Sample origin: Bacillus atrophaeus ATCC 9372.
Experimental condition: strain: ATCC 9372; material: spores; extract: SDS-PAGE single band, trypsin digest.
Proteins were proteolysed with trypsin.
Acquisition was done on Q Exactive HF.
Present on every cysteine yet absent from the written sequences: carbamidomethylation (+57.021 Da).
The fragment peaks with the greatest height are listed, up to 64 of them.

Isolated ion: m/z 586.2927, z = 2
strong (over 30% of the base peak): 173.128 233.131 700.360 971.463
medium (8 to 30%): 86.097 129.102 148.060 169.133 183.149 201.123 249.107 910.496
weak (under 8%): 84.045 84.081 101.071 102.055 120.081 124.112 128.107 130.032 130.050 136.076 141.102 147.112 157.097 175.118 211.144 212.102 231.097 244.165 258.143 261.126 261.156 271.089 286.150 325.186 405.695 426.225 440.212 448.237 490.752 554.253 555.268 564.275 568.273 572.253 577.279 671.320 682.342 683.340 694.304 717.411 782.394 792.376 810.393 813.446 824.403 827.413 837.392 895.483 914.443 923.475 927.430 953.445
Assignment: no reliable match
Neutral mass: 1170.571 Da